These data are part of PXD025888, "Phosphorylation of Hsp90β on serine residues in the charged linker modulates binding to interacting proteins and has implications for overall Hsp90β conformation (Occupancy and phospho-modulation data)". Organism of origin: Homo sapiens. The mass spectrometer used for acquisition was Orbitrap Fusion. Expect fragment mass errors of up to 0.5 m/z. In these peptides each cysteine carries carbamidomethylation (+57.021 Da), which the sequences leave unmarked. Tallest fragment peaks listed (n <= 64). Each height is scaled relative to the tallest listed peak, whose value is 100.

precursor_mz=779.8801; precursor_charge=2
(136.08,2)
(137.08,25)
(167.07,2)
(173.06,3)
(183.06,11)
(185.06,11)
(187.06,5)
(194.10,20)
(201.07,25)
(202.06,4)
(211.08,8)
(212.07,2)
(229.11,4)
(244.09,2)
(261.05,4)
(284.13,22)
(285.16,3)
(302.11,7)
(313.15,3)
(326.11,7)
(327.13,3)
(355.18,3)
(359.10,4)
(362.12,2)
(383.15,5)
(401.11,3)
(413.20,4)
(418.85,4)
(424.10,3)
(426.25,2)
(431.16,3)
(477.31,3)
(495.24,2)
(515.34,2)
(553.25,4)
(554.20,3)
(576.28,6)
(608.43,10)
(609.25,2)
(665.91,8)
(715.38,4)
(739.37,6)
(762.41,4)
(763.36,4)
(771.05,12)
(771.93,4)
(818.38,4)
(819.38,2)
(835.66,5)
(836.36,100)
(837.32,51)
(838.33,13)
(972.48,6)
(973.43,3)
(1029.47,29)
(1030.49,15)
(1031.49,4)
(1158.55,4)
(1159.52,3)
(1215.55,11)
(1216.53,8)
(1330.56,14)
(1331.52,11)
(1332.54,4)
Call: EVDGEGK(+8.01)PYYEVR(+10.01), probability 99%
Modifications: a heavy SILAC label on K7 and a heavy SILAC label on R13 | Formula: C56[13C]12H101N11[15N]6O24 | Calculated monoisotopic mass: 1557.7430 Da | Mass error: +1.7 ppm | Protein: Dipeptidyl peptidase 3 (DPP3, Q9NY33) | Residues: 203-215 | Neutral mass: 1557.746 Da
Annotated peaks:
* 836.36 = y6
* 837.32 = y6 iso1
* 1029.47 = y8
* 201.07 = a2
* 284.13 = y2
* 1030.49 = y8 iso1
* 1330.56 = y11
* 771.05 = prec-18(2+)
* 185.06 = y1
* 1331.52 = y11 iso1
* 1215.55 = y10
* 608.43 = y10(2+)
* 665.91 = y11(2+)
* 211.08 = b2-18
* 1216.53 = y10 iso1
* 326.11 = b3-18
* 972.48 = y7
* 576.28 = y4
* 739.37 = y5
* 383.15 = b4-18
* 413.20 = y3
* 818.38 = y6-18
* 1158.55 = y9
* 229.11 = b2
* 418.85 = y6(2+)
* 715.38 = y12(2+)
* 1159.52 = y9 iso1
* 973.43 = y7 iso1
* 401.11 = b4
* 136.08 = Y immonium
* 515.34 = y8(2+)
* 167.07 = y1-18